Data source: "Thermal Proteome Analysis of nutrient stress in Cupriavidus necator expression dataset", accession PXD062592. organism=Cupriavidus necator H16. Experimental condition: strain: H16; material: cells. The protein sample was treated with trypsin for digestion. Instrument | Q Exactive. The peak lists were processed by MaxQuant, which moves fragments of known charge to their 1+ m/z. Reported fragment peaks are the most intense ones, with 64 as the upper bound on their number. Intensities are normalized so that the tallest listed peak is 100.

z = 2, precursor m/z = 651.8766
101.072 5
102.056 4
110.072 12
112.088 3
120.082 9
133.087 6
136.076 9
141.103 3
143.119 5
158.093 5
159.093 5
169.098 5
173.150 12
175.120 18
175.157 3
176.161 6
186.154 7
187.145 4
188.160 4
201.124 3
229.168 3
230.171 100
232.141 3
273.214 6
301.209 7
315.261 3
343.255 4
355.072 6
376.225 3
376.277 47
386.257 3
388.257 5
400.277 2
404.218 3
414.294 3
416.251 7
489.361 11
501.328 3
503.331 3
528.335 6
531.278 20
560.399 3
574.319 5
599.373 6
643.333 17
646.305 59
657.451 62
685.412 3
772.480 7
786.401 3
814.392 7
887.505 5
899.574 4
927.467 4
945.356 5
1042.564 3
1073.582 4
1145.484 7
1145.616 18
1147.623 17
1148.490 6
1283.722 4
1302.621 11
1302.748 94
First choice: (+229.16)-WDDPAIK(+229.16)
Probability: 0.99
Modifications: a TMT 6/10/11-plex tag on the N-terminus and a TMT 6/10/11-plex tag on K7 | Monoisotopic mass: 1301.7385 Da | Matched intensity: 60% | Cleavages seen: 6 of 6 | Protein: Phosphate-binding protein PstS (pstS, Q0K8Y8) | Position in protein: 132-138 | Order not fixed by the main ion series: none
Annotated peaks: 376.28 y1; 489.36 y2; 560.40 y3; 657.45 y4; 772.48 y5; 887.51 y6; 416.25 b1; 531.28 b2; 646.31 b3; 814.39 b5; 388.26 a1; 786.40 a5; 1302.75 prec; 159.09 immonium W; 230.17 whole tag